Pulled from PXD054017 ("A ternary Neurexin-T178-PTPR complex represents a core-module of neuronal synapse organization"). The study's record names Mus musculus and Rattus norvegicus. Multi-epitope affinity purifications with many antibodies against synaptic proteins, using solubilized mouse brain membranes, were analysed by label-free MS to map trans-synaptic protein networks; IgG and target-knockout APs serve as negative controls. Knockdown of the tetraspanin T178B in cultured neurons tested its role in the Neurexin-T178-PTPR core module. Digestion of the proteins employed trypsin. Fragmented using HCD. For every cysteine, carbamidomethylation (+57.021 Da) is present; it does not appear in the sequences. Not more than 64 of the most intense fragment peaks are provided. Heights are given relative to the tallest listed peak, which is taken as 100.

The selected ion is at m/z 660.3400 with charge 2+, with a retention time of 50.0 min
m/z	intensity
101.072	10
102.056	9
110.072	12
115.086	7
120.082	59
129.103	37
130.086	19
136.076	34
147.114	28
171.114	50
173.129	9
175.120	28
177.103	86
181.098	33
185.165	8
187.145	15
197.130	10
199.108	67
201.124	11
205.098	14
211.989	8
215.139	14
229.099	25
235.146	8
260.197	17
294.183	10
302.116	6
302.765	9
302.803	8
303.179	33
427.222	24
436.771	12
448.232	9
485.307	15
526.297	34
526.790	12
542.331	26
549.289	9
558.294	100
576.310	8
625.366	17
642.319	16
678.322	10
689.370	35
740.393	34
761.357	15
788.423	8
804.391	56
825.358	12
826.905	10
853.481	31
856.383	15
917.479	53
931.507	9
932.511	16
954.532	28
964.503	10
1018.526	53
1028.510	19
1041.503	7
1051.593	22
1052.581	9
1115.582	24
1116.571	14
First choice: GFPTIDM(ox)GPQLK 0.99
Elemental formula: C59H94N14O18S
Calculated mass: 1318.6591 Da
Mass error: +4.8 ppm
Explained intensity: 69%
Observed mass: 1318.665 Da
Assigned peaks:
558.29	y(10)++
177.10	a(2)+
199.11	int. PT
120.08	imm F
804.39	y(7)+
917.48	y(8)+
1018.53	y(9)+
171.11	int. PT-CO
129.10	y(1)-H2O+
689.37	y(6)+
740.39	y(7)-CH4SO+
526.30	y(10)-CH4SO++
181.10	int. PT-H2O
853.48	y(8)-CH4SO+
954.53	y(9)-CH4SO+
147.11	y(1)+
542.33	y(5)+
1115.58	y(10)+
427.22	int. PTID
130.09	y(1)-NH3+
260.20	y(2)+
625.37	y(6)-CH4SO+
485.31	y(4)+
187.15	int. TI-CO
205.10	b(2)+
215.14	int. TI
197.13	int. TI-H2O
101.07	imm Q
549.29	y(10)-H2O++
302.12	int. M(ox)GP